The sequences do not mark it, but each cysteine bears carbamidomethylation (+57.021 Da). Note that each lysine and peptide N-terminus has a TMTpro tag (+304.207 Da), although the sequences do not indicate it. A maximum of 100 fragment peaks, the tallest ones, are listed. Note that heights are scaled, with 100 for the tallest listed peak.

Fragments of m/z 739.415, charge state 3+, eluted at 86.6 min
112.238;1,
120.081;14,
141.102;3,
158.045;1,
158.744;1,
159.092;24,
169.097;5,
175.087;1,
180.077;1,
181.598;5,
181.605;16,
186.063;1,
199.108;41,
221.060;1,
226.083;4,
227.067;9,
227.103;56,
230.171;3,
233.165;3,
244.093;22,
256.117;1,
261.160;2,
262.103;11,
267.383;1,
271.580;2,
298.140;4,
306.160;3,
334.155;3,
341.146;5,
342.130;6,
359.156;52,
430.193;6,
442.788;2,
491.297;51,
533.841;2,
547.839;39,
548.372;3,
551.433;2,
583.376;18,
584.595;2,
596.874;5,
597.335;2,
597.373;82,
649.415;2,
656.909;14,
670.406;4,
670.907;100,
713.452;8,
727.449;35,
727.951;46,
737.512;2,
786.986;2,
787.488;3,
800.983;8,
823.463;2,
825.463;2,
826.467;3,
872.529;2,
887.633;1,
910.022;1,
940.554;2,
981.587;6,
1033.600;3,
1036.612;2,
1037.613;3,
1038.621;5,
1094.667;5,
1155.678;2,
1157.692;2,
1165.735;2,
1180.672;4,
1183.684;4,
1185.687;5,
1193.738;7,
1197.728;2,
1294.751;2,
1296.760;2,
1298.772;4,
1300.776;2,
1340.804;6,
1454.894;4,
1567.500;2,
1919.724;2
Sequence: KEDLVFIFWAPEN
Reliability: 99%
Modified residues: only the fixed ones | Intensity explained: 78% | Species: Mus musculus | Specificity: one end was not made by the enzyme
Fragment matches:
mz,ion
120.081,imm(F)
141.102,AP-CO internal
159.092,imm(W)
169.097,AP internal
199.108,PE-CO internal
227.103,PE internal
233.165,FI-CO internal
244.093,y2-H2O
261.160,FI internal
262.103,y2
298.140,APE internal
306.160,FW-CO internal
334.155,FW internal
341.146,y3-H2O
342.130,y3-NH3
359.156,y3
430.193,y4
491.297,b3 2+
547.839,b4 2+
597.373,b5 2+
670.907,b6 2+
727.449,b7 2+
727.951,b7 2+ isotope
737.512,b1
800.983,b8 2+
981.587,b3
1094.667,b4
1193.738,b5
1340.804,b6

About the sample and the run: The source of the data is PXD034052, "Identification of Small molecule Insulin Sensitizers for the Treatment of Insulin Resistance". Sampled organism(s): Mus musculus. Sample details: multiplex: pooled TMTpro-16plex channels of mixed experimental conditions. The peptides result from digestion with trypsin. Measured on Orbitrap Eclipse (HCD).